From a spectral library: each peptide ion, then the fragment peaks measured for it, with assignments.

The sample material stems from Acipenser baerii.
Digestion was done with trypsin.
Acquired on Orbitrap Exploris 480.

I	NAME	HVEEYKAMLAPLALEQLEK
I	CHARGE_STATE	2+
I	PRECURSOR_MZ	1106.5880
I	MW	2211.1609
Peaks
110.0713 (74) "immonium H"
129.0990 (63)
138.0550 (25)
147.1127 (40) "y1"
159.0877 (39)
175.1127 (26)
204.0975 (26)
209.1399 (61) "a2"
212.1020 (30)
237.1345 (86) "b2"
348.1661 (31) "b3-18"
495.2210 (70) "b4"
517.2993 (37) "y4"
630.2880 (29) "a5"
646.3435 (40) "y5"
658.2816 (76) "b5"
759.4277 (33) "y6"
786.3779 (67) "b6"
830.4567 (26) "y7"
839.4029 (56) "b7-18"
857.4212 (62) "b7"
988.4617 (76) "b8"
1040.6001 (191) "y9"
1101.5375 (98) "b9"
1111.6381 (125) "y10"
1152.5142 (28)
1172.5742 (174) "b10"
1224.7306 (66) "y11"
1266.5442 (42)
1355.7688 (84) "y12"
1426.7990 (121) "y13"
1453.7561 (35) "b13"
1554.9001 (65) "y14"
1695.8837 (40) "b15"
1717.9694 (40) "y15"
1823.9320 (58) "b16"
2149.0369 (29)
2195.1416 (77)
2212.1519 (999)
2707.1899 (37)
Estimated confidence: almost certain

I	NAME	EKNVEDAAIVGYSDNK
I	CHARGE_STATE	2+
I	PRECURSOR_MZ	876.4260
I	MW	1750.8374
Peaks
110.0712 (234)
126.0548 (161)
129.1008 (999) "y1-18"
138.0552 (145)
147.1127 (236) "y1"
175.1188 (117)
186.1001 (266)
204.0927 (197)
240.1338 (643) "b2-18"
244.1296 (120) "y2-17"
258.1388 (215)
261.1557 (313) "y2"
274.0954 (106)
284.1689 (107)
372.1880 (293) "b3"
463.2150 (296) "y4"
471.2573 (116) "b4"
584.7811 (246)
600.2714 (118)
626.2798 (159) "y5"
669.8130 (113)
683.2986 (853) "y6"
702.3322 (126)
715.3166 (165)
782.3693 (698) "y7"
839.3893 (131) "b8-18"
857.4086 (161) "b8"
861.4333 (394)
895.4548 (301) "y8"
966.4918 (324) "y9"
1037.5239 (319) "y10"
1152.5535 (450) "y11"
1263.5944 (131) "y12-18"
1281.5981 (597) "y12"
1380.6704 (263) "y13"
1494.7089 (276) "y14"
1622.7877 (134) "y15"
1688.7692 (117)
1733.8086 (270)
2423.1555 (106)
Estimated confidence: almost certain

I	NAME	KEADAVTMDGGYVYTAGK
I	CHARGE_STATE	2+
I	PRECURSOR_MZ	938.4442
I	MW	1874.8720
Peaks
110.0714 (386)
129.1012 (921) "y1-18"
138.0574 (187)
147.1130 (244) "y1"
175.1144 (197)
187.1273 (153)
204.1233 (509)
223.1551 (228)
240.1341 (269) "b2-18"
251.1510 (246)
258.1312 (179)
271.1443 (423)
275.1716 (341) "y3"
329.1821 (211) "b3"
376.2195 (432) "y4"
444.2094 (258) "b4"
515.2457 (229) "b5"
539.2770 (612) "y5"
586.3197 (235) "a6"
614.3160 (373) "b6"
638.3539 (178) "y6"
846.4021 (136) "b8"
858.4450 (222) "y8"
874.4413 (773)
915.4565 (442) "y9"
920.4207 (293)
961.4295 (160) "b9"
1030.4852 (388) "y10"
1075.4725 (267) "b11"
1109.5428 (302)
1161.5195 (303) "y11"
1210.5388 (127) "a12"
1238.5327 (448) "b12"
1262.5735 (999) "y12"
1337.5853 (487)
1359.6943 (710)
1361.6420 (358) "y13"
1432.6837 (210) "y14"
1618.7687 (196)
1857.8564 (233)
Estimated confidence: almost certain